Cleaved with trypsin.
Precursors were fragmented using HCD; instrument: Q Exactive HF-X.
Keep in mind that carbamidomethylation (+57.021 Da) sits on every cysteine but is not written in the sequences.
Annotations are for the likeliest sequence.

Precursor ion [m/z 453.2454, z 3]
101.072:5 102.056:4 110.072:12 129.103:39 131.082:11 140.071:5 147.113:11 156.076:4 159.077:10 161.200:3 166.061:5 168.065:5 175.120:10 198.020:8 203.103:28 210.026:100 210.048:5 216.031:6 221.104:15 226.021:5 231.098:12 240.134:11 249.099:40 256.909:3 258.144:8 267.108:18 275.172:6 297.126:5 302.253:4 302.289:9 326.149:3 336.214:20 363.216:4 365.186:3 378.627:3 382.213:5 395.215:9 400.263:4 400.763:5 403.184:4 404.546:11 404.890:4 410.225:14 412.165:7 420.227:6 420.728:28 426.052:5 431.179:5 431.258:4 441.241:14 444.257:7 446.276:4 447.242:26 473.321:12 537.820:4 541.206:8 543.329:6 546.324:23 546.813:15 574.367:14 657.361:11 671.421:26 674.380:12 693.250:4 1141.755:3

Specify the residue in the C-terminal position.
Lysine (K)

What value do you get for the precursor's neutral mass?
Multiplying (m/z − 1.00728) by 3 gives a neutral mass of 1356.714 Da.

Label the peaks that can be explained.
a1 = 102.056 | Imm-H = 110.072 | y1-H2O = 129.103 | y1 = 147.113 | b2-H2O = 249.099 | b2 = 267.108 | y6^2+ = 336.214 | y7^2+ = 400.263 | b3-H2O = 412.165 | precursor-H2O^3+ = 447.242 | y4 = 473.321 | b4-H2O = 541.206 | y5 = 574.367 | y6 = 671.421

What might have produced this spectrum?
* EHYEKPTAVRK (near certain, 99%)

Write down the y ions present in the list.
y1, y4, y5, y6 and y7.